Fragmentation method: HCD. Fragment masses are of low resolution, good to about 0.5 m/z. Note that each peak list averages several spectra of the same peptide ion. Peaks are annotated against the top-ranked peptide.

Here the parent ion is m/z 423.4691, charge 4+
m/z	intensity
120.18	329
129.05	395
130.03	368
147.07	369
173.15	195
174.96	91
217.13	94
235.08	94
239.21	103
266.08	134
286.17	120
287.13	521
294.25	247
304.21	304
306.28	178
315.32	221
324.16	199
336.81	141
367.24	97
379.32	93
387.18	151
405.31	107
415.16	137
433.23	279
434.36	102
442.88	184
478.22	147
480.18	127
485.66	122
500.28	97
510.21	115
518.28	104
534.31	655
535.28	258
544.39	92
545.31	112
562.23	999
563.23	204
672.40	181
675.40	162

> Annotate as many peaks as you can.
| m/z | ion |
|---|---|
| 147.07 | y1 |
| 294.25 | y2 |
| 672.40 | y5 |
| 336.81 | y5^2 |
| 387.18 | y6^2 |
| 304.21 | b2 |
| 433.23 | b3 |
| 217.13 | b3^2 |
| 562.23 | b4 |
| 675.40 | b5 |
| 510.21 | b8^2 |
| 129.05 | y1-H2O |
| 518.28 | y4-NH3 |
| 286.17 | b2-H2O |
| 287.13 | b2-NH3 |
| 405.31 | a3 |
| 534.31 | a4 |
| 120.18 | Imm-F |
| 434.36 | b3 13C |
| 563.23 | b4 13C |

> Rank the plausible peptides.
FREELNETHQLFK
Posterior probability: 0.99
Other candidates: none in contention

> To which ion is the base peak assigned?
Peak at m/z 562.23, assigned b4: the first 4 residues (FREE), charge 1+.